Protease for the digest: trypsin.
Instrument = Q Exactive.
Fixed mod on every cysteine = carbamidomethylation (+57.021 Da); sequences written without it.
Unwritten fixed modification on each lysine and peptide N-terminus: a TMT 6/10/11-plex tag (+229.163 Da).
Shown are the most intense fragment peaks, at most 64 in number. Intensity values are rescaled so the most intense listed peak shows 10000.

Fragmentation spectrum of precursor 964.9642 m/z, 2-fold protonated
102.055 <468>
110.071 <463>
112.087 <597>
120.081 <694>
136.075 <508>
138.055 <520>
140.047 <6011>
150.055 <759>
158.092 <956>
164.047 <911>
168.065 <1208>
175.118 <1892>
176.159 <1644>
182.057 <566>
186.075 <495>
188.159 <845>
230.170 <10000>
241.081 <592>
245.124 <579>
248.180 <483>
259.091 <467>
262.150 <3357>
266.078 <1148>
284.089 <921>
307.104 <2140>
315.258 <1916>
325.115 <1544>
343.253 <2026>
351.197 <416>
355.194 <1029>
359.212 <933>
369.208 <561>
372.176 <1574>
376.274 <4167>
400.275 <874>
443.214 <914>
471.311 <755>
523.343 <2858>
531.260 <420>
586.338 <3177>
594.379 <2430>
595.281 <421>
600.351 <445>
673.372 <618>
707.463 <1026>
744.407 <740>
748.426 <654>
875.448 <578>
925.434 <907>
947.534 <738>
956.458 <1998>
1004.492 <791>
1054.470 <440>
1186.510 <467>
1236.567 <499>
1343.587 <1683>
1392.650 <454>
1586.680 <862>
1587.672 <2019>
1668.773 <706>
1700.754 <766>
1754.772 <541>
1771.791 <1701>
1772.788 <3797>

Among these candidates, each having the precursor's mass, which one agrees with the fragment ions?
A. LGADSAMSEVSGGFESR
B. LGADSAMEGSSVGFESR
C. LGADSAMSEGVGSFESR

Option B. Ion types: b and y; matched: 13 for A, 15 for B and 12 for C.

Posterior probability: 0.99
Fragment ions: 175.118: y1 | 262.150: y2 | 595.281: y5 | 925.434: y9 | 1054.470: y10 | 1343.587: y13 | 1586.680: y16 | 343.253: b1 | 400.275: b2 | 471.311: b3 | 586.338: b4 | 673.372: b5 | 744.407: b6 | 875.448: b7 | 1004.492: b8 | 158.092: y1-NH3 | 245.124: y2-NH3 | 315.258: a1 | 102.055: E immonium | 112.087: R-NH3 immonium | 120.081: F immonium | 230.170: cleaved tag